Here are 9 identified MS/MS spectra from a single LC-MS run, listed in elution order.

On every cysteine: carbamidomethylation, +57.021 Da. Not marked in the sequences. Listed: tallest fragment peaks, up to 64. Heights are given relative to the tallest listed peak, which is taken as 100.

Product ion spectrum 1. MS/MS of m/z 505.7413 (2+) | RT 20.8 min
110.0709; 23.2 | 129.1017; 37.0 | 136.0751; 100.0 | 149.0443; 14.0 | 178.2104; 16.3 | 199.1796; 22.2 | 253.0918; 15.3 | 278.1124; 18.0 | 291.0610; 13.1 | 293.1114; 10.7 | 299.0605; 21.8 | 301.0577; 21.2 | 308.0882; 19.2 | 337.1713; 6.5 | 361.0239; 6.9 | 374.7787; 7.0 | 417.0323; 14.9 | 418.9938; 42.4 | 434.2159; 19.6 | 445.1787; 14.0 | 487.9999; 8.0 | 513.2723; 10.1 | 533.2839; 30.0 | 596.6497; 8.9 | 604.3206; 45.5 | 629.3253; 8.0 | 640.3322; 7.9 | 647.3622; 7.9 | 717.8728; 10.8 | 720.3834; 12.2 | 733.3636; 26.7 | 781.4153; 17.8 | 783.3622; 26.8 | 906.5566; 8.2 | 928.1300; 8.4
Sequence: GGYEAVQMR
Certainty: 98%
Other candidates: -
Formula: C42H67N13O14S
Protein match: HTH-type transcriptional repressor KstR (kstR, A0R528)
Stretches of unproven order: G1-Y3, Q7-R9
Peak identities:
immonium Y	136.0751
b(3)	278.1124
y(3)	434.2159
y(4)	533.2839
y(5)	604.3206
y(6)	733.3636

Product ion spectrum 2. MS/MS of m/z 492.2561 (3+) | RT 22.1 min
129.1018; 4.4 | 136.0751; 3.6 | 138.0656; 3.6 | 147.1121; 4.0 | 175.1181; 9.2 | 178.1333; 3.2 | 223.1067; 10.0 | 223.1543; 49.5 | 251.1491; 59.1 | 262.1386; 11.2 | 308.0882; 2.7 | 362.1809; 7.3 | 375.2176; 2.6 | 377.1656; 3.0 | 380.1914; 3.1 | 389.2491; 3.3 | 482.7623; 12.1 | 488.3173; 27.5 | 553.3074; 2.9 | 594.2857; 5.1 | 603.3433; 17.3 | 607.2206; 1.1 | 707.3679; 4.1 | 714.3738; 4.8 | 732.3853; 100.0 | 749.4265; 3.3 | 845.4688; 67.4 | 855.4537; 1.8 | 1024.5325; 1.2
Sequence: SYSLTSSPVTAHPK
Certainty: 90%
Other candidates: -
Formula: C65H103N17O22
Protein match: 2Fe-2S iron-sulfur cluster binding domain protein (MSMEG_1885, A0QTL3)
Stretches of unproven order: S1-L4, T5-S7, P8-V9, T10-P13
Peak identities:
y(1)-H2O	129.1018
immonium Y	136.0751
y(1)	147.1121
a(2)	223.1067
y(7) 2+	375.2176
y(5)	553.3074
y(7)	749.4265
y(10)	1024.5325
Probable second peptide in the scan: HLEDVLTR [z=2] - y(1) 175.1181, b(2) 251.1491, b(3) 380.1914, y(3) 389.2491, y(4) 488.3173, b(5) 594.2857, y(5) 603.3433, b(6) 707.3679, y(6) 732.3853, y(7) 845.4688

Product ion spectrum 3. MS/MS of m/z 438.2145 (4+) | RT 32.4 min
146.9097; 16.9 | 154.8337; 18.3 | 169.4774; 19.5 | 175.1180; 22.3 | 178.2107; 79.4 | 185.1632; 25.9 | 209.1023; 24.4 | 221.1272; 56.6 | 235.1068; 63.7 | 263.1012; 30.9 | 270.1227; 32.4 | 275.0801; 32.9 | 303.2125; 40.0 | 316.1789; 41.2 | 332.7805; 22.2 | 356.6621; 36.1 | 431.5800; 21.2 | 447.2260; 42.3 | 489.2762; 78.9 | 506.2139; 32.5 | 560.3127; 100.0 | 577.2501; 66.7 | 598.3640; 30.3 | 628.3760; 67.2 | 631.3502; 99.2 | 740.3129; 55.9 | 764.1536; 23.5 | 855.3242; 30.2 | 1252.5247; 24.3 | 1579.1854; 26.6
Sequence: EWAHAYVDFAAGEKR
Certainty: 90%
Other candidates: -
Formula: C80H112N22O23
Protein match: KsdD-like steroid dehydrogenase MSMEG_5835 (MSMEG_5835, A0R4H4)
Stretches of unproven order: E1-V7, D8-F9, G12-E13
Peak identities:
y(1)	175.1180
internal AH	209.1023
internal AY	235.1068
internal DF	263.1012
y(2)	303.2125
y(6) 2+	316.1789
y(8) 2+	447.2260
y(4)	489.2762
b(4)-H2O	506.2139
y(5)	560.3127
b(5)-H2O	577.2501
y(6)	631.3502
b(6)-H2O	740.3129

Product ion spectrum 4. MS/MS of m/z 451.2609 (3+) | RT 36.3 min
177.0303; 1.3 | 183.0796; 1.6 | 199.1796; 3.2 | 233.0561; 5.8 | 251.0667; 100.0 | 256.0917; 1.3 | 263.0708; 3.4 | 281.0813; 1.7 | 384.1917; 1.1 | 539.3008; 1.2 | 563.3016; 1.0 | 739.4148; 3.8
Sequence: LLDTGISLHNIR
Certainty: 90%
Other candidates: -
Formula: C59H102N18O18
Stretches of unproven order: D3-I6, S7-L8, H9-R12
Peak identities:
a(2)	199.1796
y(4)	539.3008
y(10) 2+	563.3016
y(6)	739.4148

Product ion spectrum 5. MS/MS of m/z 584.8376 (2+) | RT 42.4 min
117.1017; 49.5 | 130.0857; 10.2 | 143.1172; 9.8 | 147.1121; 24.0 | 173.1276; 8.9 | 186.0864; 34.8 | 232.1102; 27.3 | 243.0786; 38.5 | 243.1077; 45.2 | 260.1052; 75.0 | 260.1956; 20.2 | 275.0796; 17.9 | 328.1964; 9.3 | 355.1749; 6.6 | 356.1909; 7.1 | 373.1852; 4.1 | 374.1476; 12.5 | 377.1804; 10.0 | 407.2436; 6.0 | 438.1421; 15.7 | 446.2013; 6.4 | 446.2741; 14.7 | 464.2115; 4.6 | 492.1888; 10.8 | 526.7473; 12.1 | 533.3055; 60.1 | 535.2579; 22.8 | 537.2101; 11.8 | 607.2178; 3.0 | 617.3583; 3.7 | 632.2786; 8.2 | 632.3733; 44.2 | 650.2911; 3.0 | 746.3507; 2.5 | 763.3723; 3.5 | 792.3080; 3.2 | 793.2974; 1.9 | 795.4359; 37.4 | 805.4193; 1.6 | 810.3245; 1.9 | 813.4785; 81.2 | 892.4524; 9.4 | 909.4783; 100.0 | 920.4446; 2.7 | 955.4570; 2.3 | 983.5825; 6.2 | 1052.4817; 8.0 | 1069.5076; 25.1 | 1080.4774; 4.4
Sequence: NAGIPVILTDR
Certainty: 90%
Other candidates: -
Formula: C51H89N15O16
Stretches of unproven order: N1-A2, P5-V6, I7-R11
Peak identities:
b(2)	186.0864
b(3)	243.1077
a(4)	328.1964
b(4)	356.1909
y(3)-H2O	373.1852
y(7) 2+	407.2436
y(5)	617.3583
y(7)	813.4785
y(9)	983.5825
Probable second peptide in the scan: VCNYVSWIK [z=2] - y(1) 147.1121, b(2) 260.1052, y(2) 260.1956, b(3) 374.1476, y(3) 446.2741, y(4) 533.3055, b(4) 537.2101, y(5) 632.3733, y(6) 795.4359, y(7) 909.4783, y(8) 1069.5076

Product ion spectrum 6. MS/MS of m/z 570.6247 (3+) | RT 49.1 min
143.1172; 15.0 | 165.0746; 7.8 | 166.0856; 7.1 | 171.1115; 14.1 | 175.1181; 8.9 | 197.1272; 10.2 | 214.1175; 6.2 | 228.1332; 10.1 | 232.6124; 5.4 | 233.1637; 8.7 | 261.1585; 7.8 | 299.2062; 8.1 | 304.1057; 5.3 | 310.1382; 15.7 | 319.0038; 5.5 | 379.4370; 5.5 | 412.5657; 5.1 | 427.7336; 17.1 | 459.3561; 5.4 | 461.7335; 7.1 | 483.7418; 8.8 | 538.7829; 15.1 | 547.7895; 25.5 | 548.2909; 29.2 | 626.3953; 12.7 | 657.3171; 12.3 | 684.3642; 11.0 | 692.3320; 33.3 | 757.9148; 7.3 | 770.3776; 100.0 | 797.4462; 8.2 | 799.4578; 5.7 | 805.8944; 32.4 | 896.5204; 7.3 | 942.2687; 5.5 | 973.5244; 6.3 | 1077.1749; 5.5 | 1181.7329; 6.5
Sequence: VAGVADDLDRYFAAAR
Certainty: 90%
Other candidates: -
Formula: C75H116N22O24
Protein match: 5-methyltetrahydropteroyltriglutamate--homocysteine methyltransferase (metE, A0R6Q9)
Stretches of unproven order: A5-D9, R10-A15
Peak identities:
a(2)	143.1172
b(2)	171.1115
y(1)	175.1181
internal AAA	214.1175
b(3)	228.1332
y(7) 2+	427.7336
y(12) 2+	692.3320
y(14) 2+	770.3776
y(15) 2+	805.8944

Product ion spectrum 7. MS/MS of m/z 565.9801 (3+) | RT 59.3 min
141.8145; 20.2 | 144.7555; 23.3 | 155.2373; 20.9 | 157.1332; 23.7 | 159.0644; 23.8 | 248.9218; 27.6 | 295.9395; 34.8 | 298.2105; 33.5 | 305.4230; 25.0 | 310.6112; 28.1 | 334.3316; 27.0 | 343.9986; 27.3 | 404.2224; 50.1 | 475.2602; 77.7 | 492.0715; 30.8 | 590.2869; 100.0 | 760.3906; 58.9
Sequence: ALILDEPLAGLDAASAR
Certainty: 90%
Other candidates: -
Formula: C74H126N20O25
Stretches of unproven order: A1-I3, L4-A9, G10-L11, A14-R17
Peak identities:
a(2)	157.1332
b(3)	298.2105
y(4)	404.2224
y(5)	475.2602
y(6)	590.2869
y(8)	760.3906

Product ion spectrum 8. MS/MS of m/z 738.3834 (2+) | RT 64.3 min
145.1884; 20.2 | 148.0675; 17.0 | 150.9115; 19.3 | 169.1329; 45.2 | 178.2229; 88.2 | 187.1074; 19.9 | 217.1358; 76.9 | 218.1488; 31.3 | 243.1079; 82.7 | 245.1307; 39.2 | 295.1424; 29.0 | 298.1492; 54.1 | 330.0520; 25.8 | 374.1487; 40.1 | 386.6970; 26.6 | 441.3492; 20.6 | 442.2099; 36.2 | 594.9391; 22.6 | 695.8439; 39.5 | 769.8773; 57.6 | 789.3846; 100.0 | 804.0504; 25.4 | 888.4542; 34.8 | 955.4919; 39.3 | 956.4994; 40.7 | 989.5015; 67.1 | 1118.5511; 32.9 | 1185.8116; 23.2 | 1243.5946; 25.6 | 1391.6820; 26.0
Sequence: LMLETVWEGLER
Certainty: 90%
Other candidates: -
Formula: C66H106N16O20S
Protein match: Polyketide synthase (pks, Q3L885)
Stretches of unproven order: L1-M2, W7-R12
Peak identities:
a(2)	217.1358
b(2)	245.1307
y(6)	789.3846
y(7)	888.4542
y(8)	989.5015
y(9)	1118.5511

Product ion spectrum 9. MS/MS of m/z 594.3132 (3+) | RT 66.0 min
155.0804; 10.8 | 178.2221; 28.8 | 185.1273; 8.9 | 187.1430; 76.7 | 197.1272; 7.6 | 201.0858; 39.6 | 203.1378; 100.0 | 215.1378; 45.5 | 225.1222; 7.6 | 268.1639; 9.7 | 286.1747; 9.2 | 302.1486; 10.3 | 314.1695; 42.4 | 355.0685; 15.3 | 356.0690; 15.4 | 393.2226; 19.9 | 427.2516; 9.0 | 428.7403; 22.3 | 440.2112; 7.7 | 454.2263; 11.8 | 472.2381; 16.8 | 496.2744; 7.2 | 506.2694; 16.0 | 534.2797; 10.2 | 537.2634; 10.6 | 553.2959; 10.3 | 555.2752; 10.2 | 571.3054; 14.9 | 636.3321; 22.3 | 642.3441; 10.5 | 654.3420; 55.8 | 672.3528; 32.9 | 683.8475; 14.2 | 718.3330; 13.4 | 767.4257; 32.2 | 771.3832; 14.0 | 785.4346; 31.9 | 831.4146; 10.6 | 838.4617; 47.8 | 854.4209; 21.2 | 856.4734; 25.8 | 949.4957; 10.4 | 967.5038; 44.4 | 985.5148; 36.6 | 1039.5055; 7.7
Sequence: GPFLLDVAHLADDIER
Certainty: 90%
Other candidates: -
Formula: C80H125N21O25
Protein match: Hydrolase, alpha/beta fold family protein, putative (MSMEG_1655, A0QSZ4)
Stretches of unproven order: G1-P2, L5-V7, A8-H9, A11-R16
Peak identities:
b(2)	155.0804
b(3)	302.1486
y(12) 2+	683.8475
y(6)	718.3330
y(7)	831.4146
y(9)	1039.5055

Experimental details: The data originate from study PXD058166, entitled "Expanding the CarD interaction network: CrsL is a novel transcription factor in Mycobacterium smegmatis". Organism(s): Mycolicibacterium smegmatis. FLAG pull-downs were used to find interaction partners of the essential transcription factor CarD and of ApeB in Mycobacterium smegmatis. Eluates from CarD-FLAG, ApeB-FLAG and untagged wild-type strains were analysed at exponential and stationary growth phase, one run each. The sample: material: cells; genotype: CarD-FLAG; treatment: anhydrotetracycline induction; dose: 1 ng/mL anhydrotetracycline; time: stationary phase (24 h); medium: Middlebrook 7H9 with 0.2% glycerol and 0.05% Tween 80; extract: anti-FLAG immunoprecipitation eluate. Proteolysis: trypsin. Instrument used: Orbitrap Fusion Lumos. Fragmentation used: HCD.